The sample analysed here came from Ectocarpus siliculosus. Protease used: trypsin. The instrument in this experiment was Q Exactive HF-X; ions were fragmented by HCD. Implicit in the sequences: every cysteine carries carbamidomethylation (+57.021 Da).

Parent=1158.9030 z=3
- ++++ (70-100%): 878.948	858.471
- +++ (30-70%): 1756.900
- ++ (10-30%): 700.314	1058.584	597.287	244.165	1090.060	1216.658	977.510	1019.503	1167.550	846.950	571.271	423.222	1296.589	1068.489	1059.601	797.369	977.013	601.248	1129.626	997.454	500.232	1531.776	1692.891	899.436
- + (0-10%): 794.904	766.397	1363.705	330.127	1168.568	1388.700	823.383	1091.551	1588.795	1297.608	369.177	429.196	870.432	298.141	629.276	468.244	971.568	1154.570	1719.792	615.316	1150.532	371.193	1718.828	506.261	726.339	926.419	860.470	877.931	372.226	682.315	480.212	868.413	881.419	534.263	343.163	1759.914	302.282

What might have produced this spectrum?
AEEVAAEPEAAVEPEPVPAGPAM(ox)SASIPFLEQPK, 98%

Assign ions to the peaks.
y2 244.17; y3 372.23; y7 858.47; y8 971.57; y9 1058.58; y10 1129.63; y11 1216.66; y12 1363.71; y14 1531.78; y14^2 766.40; y15 1588.80; y15^2 794.90; y17 1756.90; y17^2 878.95; y19^2 977.01; y21^2 1090.06; y22^2 1154.57; b3 330.13; b4 429.20; b5 500.23; b6 571.27; b7 700.31; b8 797.37; b9 926.42; b10 997.45; b11 1068.49; b12 1167.55; b13 1296.59; b17 1718.83; y17-CH4SO 1692.89; y17-CH4SO^2 846.95; y17-NH3^2 870.43; b7-H2O 682.32; int(AEP) 298.14; int(AAEP) 369.18; int(LEQ) 371.19; int(PEPV) 423.22; int(LEQP) 468.24; int(PEAAVE) 597.29; int(PFLEQ) 615.32; y19^2 isotope 977.51

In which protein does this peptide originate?
Light harvesting complex protein (LHCP4, D8LCR7), residues 43 to 76.

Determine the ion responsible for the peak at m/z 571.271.
The ion b6 accounts for m/z 571.271: the first 6 residues (AEEVAA), charge 1+.

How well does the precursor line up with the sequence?
Against the calculated m/z of 1158.9043, the error is -1.2 ppm.

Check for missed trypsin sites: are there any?
Zero missed sites.